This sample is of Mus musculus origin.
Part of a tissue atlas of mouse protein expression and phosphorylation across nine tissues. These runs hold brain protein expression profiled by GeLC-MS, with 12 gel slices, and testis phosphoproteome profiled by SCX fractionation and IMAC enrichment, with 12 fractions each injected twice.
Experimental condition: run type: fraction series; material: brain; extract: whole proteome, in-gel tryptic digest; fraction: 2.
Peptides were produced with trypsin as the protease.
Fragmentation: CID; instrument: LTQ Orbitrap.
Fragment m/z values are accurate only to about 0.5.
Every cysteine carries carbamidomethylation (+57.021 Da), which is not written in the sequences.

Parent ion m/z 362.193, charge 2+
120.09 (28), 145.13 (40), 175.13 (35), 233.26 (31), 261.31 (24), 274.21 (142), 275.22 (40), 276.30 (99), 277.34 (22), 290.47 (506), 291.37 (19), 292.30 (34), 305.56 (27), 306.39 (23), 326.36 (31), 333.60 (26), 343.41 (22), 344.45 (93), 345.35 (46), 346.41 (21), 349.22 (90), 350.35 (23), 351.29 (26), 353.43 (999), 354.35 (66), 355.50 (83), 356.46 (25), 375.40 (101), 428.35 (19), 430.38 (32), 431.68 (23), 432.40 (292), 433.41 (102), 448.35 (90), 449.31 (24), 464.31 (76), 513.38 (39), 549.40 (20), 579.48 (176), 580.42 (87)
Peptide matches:
* GSFGVTR, probability 99%
Elemental formula: C31H50N10O10 | Observed mass: 722.371 Da
Explained peaks:
145.13: b2
274.21: b3-H2O
276.30: y2
290.47: y5++
292.30: b3
349.22: b4
350.35: b4 13C
353.43: p-H2O++
375.40: y3
430.38: b5-H2O
432.40: y4
433.41: y4 13C
448.35: b5
449.31: b5 13C
549.40: b6
579.48: y5
580.42: y5 13C